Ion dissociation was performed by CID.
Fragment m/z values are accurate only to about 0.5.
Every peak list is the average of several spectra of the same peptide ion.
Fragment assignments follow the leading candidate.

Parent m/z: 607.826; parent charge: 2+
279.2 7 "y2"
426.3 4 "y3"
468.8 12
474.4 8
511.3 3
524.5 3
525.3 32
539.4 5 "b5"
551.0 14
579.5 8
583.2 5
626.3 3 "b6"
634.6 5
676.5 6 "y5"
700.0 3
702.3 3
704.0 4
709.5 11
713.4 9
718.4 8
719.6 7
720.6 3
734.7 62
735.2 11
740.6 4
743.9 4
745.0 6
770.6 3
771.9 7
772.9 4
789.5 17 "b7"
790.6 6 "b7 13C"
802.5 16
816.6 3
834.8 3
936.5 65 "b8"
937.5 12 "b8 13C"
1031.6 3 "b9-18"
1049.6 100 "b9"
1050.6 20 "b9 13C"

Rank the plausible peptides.
LPLSQSYFIF
Estimated probability: 99%

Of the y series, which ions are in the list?
y2, y3 and y5.

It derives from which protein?
Urease (ure1, O00084), residues 826 to 835.

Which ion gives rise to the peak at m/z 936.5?
The signal at m/z 936.5 is annotated b8: the first 8 residues (LPLSQSYF), charge 1+.

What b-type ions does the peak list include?
b5, b6, b7, b8 and b9.